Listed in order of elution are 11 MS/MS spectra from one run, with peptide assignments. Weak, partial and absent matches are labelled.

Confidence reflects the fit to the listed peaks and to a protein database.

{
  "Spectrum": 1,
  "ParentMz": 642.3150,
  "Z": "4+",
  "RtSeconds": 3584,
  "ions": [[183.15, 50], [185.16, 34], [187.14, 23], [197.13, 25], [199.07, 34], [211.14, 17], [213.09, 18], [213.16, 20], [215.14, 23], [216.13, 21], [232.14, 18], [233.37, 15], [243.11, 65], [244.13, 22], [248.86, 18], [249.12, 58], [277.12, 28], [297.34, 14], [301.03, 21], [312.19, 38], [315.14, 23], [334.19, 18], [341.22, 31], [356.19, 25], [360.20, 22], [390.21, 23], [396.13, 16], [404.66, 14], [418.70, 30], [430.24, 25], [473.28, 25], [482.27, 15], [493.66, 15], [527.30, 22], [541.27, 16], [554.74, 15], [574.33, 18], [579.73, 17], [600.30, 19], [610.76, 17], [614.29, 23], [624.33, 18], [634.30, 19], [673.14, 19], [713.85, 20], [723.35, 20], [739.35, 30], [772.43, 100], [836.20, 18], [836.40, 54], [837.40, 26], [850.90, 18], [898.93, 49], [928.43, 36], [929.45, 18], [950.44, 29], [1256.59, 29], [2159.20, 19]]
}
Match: DTQPLTLPSAGC[+57.0215]VFKNPPHDSAGR at M+1
Est. probability: 90%
Mods: carbamidomethylation on C12; Calculated monoisotopic mass: 2564.2442 Da; Share of listed intensity explained: 18%; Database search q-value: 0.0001; Protein: UDP-N-acetylenolpyruvoylglucosamine reductase (murB, A0A0K2G802); Residues: 226-249; Residues whose order the peaks leave open: D1-L7, P8-K15, P18-D20, S21-A22, G23-R24
Marked peaks: {"b2-H2O": 199.07, "y2": 232.14, "y4": 390.21, "y8²⁺": 418.70, "y7": 739.35, "y8": 836.40, "y17²⁺": 898.93, "y9": 950.44}

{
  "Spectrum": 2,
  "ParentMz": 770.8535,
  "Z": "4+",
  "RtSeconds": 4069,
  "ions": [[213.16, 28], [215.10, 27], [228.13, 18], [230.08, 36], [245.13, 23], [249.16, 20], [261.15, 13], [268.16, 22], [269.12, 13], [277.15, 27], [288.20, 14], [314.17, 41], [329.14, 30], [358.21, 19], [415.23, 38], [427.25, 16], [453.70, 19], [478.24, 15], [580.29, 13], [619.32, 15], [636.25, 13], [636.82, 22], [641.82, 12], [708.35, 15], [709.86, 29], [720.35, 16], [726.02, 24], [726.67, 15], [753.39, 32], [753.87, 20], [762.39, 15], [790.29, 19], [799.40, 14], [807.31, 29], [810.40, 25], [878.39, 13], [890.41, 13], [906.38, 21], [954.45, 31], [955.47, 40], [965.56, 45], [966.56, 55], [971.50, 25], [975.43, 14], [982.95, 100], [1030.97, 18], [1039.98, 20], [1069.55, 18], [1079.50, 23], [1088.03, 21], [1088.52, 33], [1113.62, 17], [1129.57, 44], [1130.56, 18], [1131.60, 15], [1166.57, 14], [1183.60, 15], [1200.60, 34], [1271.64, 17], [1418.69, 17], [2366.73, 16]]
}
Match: N[+0.9840]NVC[+57.0215]FGGGVPIGGAC[+57.0215]NSFAAGTATNRNPGNK
Est. probability: 50%
Alternatives: NN[+0.9840]VC[+57.0215]FGGGVPIGGAC[+57.0215]NSFAAGTATNRNPGNK 50%
Protein: Alginate export domain-containing protein (NITMOv2_4425, A0A0K2GIM6); Residues: 91-121
Marked peaks for the first candidate: {"internal IGG": 228.13, "b2": 230.08, "y2": 261.15, "internal PIG": 268.16, "internal NPG": 269.12, "b3": 329.14, "y4": 415.23, "b5": 636.25, "y14²⁺": 709.86, "y15²⁺": 753.39, "b8-NH3": 790.29, "b8": 807.31, "y16²⁺": 810.40, "a9": 878.39, "y17²⁺": 890.41, "b9": 906.38, "y19²⁺": 954.45, "y9": 971.50, "y20²⁺": 982.95, "y21-NH3²⁺": 1030.97, "y22-NH3²⁺": 1079.50, "y22²⁺": 1088.03, "y11": 1129.57, "y12-NH3": 1183.60, "y12": 1200.60, "y13": 1271.64, "y14": 1418.69}

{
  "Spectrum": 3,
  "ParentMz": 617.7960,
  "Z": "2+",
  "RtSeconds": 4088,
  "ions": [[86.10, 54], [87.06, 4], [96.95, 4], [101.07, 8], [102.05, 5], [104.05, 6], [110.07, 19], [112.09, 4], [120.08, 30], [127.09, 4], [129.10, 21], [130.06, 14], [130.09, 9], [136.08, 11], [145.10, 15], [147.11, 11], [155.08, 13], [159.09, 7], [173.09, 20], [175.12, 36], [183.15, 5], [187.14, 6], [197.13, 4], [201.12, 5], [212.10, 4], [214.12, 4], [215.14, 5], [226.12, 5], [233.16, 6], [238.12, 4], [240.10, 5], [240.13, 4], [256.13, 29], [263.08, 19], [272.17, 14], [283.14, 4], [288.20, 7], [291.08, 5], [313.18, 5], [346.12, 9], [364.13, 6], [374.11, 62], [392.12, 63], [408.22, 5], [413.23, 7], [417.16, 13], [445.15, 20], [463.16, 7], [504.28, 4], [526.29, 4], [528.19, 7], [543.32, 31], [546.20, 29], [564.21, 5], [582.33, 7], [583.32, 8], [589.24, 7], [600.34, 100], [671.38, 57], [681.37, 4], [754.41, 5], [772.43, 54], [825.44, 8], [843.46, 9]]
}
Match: C[+39.9949]FTATAGPGTLR
Est. probability: 75%
Marked peaks: {"L/I immonium": 86.10, "R-NH3 immonium": 112.09, "F immonium": 120.08, "internal GP-CO": 127.09, "internal TA-CO": 145.10, "internal GP": 155.08, "internal TA": 173.09, "y1": 175.12, "internal TL-CO": 187.14, "internal TL-H2O": 197.13, "internal GPG": 212.10, "internal TL": 215.14, "internal AGP": 226.12, "internal PGT-H2O": 238.12, "internal PGT": 256.13, "a2": 263.08, "internal AGPG": 283.14, "y2": 288.20, "b2": 291.08, "a3": 364.13, "b3-H2O": 374.11, "b3": 392.12, "y9-H2O²⁺": 413.23, "b4-H2O": 445.15, "b4": 463.16, "y5": 543.32, "b5-H2O": 546.20, "b5": 564.21, "y6-H2O": 582.33, "y6-NH3": 583.32, "y6": 600.34, "y7": 671.38, "y8-H2O": 754.41, "y8": 772.43, "y9": 843.46}

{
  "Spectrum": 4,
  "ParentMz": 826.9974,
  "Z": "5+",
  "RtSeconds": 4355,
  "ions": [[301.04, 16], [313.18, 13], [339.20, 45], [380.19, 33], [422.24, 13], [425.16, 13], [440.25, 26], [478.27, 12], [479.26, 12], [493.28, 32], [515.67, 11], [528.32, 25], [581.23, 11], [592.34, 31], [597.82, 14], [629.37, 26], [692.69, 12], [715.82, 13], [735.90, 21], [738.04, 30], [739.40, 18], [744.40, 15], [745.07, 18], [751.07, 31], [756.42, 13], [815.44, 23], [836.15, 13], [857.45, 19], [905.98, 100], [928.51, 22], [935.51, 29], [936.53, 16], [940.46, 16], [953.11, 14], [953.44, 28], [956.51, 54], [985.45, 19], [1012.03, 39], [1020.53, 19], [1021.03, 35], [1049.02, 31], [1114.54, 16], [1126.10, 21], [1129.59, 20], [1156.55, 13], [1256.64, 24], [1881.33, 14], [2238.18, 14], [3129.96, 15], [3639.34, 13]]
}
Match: IEHLVYASSSSVYGGNTHMPFSIHDNVDHPVSLYAASK at M+1
Est. probability: 55%
Marked peaks: {"b3": 380.19, "b4": 493.28, "b5": 592.34, "y7": 739.40, "y9": 935.51, "y26³⁺": 953.11, "y26³⁺+i": 953.44, "y19²⁺": 1049.02, "y20²⁺": 1114.54, "b11-H2O": 1156.55}

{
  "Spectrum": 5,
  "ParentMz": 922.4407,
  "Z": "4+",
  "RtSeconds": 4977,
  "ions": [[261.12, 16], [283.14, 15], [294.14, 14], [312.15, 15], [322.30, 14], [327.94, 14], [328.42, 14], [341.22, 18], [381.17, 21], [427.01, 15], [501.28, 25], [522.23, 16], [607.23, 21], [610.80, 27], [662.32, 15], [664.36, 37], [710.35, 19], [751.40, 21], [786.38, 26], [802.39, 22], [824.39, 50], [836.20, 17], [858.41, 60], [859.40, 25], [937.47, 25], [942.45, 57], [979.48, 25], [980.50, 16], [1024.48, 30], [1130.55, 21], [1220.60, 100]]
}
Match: VIFSSSGGAIYGEQEIYPAPESHATNPMSPYGISK at M+2
Est. probability: 60%
Marked peaks: {"internal PESHA": 522.23, "y6": 664.36, "y7": 751.40, "y16²⁺": 858.41, "y18²⁺": 942.45, "y9": 979.48}

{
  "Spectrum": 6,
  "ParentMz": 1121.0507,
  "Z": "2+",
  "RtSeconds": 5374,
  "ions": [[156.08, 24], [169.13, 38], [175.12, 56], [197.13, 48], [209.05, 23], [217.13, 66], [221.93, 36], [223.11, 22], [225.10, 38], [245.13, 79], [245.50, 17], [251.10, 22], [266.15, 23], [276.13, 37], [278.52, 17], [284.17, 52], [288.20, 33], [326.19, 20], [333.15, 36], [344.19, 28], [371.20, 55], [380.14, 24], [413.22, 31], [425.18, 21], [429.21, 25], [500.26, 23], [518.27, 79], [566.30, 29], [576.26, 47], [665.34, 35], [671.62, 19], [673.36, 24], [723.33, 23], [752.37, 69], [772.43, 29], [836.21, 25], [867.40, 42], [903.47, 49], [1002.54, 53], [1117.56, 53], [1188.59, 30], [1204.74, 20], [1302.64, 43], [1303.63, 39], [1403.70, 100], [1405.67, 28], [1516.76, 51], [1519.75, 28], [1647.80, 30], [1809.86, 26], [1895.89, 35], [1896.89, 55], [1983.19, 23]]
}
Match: FPVSYEITNADVMVQGAELR at M+2
Est. probability: 99%
Mods: none; Calculated monoisotopic mass: 2238.0991 Da; Share of listed intensity explained: 53%; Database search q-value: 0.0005; Protein: Cytochrome c-type biogenesis protein H Ig-like domain-containing protein (NITMOv2_1744, A0A0K2GBB5); Residues: 84-103; Residues whose order the peaks leave open: F1-P2, S4-E6, Q15-E18
Marked peaks: {"internal PV-CO": 169.13, "y1": 175.12, "internal PV": 197.13, "a2": 217.13, "internal SY-CO": 223.11, "b2": 245.13, "internal SY": 251.10, "y2": 288.20, "b3": 344.19, "internal SYE": 380.14, "b4-H2O": 413.22, "internal PVSYE": 576.26, "y6": 673.36, "b6": 723.33, "y7": 772.43, "y8": 903.47, "y9": 1002.54, "y10": 1117.56, "y11": 1188.59, "y12": 1302.64, "y13": 1403.70, "y14": 1516.76, "y17": 1895.89, "y17+i": 1896.89}

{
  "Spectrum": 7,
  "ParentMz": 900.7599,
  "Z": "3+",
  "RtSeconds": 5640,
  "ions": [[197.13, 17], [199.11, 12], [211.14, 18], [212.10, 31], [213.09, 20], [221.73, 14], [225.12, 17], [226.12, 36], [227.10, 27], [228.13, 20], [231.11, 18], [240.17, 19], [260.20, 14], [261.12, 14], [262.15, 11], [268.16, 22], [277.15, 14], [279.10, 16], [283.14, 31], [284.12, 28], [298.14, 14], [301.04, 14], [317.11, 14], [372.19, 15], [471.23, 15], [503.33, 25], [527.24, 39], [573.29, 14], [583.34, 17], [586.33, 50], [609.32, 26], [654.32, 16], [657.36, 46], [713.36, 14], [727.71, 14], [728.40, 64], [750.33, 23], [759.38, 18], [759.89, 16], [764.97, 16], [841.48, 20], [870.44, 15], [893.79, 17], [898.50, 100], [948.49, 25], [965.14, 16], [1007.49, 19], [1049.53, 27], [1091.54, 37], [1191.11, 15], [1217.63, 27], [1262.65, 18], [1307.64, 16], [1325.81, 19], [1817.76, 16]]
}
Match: LIDEM[+15.9949]FETMYDEPGIGLAAPQVSR at M+2
Est. probability: 45%
Alternatives: LIDEMFETM[+15.9949]YDEPGIGLAAPQVSR at M+2 45%
Protein: Peptide deformylase (def, A0A0K2GCZ5); Residues: 34-57
Marked peaks for the first candidate: {"internal GIG": 228.13, "y2": 262.15, "internal PGI": 268.16, "internal EPG": 284.12, "y12²⁺": 583.34, "y5": 586.33, "y6": 657.36, "y7": 728.40, "y8": 841.48, "y9": 898.50}

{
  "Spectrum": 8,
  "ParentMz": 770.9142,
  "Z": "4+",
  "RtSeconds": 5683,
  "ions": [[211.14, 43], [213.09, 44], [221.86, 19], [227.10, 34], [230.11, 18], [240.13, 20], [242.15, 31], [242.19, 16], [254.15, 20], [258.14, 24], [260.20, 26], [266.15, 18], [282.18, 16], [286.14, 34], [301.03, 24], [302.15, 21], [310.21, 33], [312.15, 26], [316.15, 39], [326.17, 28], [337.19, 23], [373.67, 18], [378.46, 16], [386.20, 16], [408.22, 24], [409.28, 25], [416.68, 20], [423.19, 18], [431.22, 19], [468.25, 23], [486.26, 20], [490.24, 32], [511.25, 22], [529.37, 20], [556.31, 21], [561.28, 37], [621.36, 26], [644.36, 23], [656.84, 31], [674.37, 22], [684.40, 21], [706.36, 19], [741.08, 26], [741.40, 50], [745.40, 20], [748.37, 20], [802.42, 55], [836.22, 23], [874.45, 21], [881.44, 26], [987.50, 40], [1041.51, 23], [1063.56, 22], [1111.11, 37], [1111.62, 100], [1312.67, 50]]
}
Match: TVDIGMLQPPAAASTDGTLKPGDLAEGIVLK at M+2
Est. probability: 60%
Marked peaks: {"internal AAS": 230.11, "y2-H2O": 242.19, "y2": 260.20, "internal PPA": 266.15, "internal DIG": 286.14, "internal IGM": 302.15, "b3": 316.15, "internal PPAA": 337.19, "internal PPAAA": 408.22, "b5-H2O": 468.25, "b5": 486.26, "y5": 529.37, "y11²⁺": 556.31, "y23³⁺": 741.08, "y23²⁺": 1111.11, "y11": 1111.62}

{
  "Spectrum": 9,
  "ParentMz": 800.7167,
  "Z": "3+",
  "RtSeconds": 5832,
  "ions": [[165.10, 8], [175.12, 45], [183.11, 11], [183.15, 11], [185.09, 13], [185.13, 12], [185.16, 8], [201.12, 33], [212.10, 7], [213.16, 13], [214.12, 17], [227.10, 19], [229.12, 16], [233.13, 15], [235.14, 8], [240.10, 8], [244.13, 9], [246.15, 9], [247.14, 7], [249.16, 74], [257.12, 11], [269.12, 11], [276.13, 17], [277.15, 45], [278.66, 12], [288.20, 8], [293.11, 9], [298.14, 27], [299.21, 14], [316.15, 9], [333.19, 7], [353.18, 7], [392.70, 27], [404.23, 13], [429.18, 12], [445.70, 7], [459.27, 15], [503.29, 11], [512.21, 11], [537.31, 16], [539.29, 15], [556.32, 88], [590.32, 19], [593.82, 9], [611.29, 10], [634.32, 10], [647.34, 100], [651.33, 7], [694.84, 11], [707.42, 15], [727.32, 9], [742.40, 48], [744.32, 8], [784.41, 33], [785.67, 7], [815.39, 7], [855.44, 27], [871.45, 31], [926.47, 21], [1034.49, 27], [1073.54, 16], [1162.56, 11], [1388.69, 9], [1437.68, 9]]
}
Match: EVSPEAM[+15.9949]TVFQQYEWPGNIR at M+3
Est. probability: 90%
Mods: oxidation on M7; Calculated monoisotopic mass: 2396.1107 Da; Share of listed intensity explained: 34%; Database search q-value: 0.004; Protein: Nitrogen assimilation regulatory protein NtrX (ntrX, A0A0K2G9K9); Residues: 339-358; Residues whose order the peaks leave open: E1-V2, P4-V9, F10-Q11, G17-N18
Marked peaks: {"y1": 175.12, "a2": 201.12, "b2": 229.12, "internal PGN": 269.12, "y5²⁺": 278.66, "y2": 288.20, "b3-H2O": 298.14, "b3": 316.15, "y4": 459.27, "y5-NH3": 539.29, "y5": 556.32, "y6": 742.40, "y7": 871.45, "y8": 1034.49, "y9": 1162.56, "y11": 1437.68}

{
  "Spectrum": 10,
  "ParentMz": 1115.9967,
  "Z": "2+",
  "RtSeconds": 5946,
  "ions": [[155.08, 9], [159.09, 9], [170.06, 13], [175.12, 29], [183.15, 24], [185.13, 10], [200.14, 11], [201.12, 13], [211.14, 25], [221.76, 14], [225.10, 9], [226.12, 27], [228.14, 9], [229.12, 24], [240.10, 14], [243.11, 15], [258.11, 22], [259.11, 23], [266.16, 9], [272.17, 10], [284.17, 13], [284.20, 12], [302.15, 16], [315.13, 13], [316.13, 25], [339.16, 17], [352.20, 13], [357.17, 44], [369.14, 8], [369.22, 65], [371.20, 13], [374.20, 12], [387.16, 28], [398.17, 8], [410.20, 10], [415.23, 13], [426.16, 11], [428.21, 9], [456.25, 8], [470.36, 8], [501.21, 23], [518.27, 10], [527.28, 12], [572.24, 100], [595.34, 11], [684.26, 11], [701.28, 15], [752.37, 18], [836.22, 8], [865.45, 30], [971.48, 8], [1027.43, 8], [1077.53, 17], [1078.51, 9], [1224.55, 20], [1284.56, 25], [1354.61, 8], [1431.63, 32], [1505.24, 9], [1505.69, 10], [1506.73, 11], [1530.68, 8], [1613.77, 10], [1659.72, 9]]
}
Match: FQ[-17.0265]GANAEVFGISC[+57.0215]DSFFSHK
Est. probability: 75%
Marked peaks: {"internal Q[-17.0265]GA": 240.10, "internal GAN": 243.11, "b2": 259.11, "y2-H2O": 266.16, "y2": 284.17, "internal NAE": 315.13, "b3": 316.13, "y3": 371.20, "b4": 387.16, "b5": 501.21, "y4": 518.27, "b6": 572.24, "b7-NH3": 684.26, "b7": 701.28, "y6": 752.37, "y8": 1027.43, "y11": 1284.56, "y12": 1431.63, "y13": 1530.68, "y14": 1659.72}

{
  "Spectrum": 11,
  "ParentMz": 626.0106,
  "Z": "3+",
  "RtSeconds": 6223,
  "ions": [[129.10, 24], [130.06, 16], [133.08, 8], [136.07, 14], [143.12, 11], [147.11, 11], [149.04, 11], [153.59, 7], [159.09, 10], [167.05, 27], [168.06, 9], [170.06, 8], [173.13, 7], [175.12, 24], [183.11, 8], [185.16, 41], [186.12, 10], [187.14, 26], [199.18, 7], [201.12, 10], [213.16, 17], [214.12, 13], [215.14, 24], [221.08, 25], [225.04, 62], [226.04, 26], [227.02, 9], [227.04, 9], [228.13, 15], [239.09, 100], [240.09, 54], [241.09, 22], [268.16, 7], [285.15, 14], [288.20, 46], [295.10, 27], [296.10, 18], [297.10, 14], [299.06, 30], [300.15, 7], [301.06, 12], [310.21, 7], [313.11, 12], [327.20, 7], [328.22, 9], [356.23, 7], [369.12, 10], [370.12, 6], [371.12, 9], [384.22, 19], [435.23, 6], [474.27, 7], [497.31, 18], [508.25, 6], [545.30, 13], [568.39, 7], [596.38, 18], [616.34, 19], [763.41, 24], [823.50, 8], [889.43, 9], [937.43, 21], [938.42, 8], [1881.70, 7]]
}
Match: TLIIADVGESLFAAADLR at M+1
Est. probability: 90%
Mods: none; Calculated monoisotopic mass: 1874.0149 Da; Share of listed intensity explained: 18%; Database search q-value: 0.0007; Protein: Pyruvate decarboxylase (cfp, A0A0K2GF34); Residues: 377-394; Residues whose order the peaks leave open: T1-L2, I4-L11, A15-D16
Marked peaks: {"y1": 175.12, "a2": 187.14, "b2": 215.14, "y2": 288.20, "b3-H2O": 310.21, "b3": 328.22, "y4": 474.27, "y5": 545.30, "y6": 616.34, "y7": 763.41}

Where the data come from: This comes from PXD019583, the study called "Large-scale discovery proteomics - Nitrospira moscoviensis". The sample analysed here came from Nitrospira moscoviensis. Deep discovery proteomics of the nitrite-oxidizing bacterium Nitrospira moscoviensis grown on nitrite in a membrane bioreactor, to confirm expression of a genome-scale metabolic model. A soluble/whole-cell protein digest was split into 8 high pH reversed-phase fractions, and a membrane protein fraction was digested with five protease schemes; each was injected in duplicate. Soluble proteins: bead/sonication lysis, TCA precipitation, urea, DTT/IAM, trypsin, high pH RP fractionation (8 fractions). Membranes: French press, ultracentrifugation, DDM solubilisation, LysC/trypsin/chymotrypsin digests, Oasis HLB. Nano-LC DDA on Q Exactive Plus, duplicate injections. The sample: run type: fraction series; strain: M-1; genome: NZ_CP011801.1; material: cells; medium: NOB mineral salts medium with nitrite; setting: membrane bioreactor, steady state; extract: soluble protein fraction, high pH reversed-phase fractionated; fraction: high pH fraction 6. The digest was prepared with trypsin.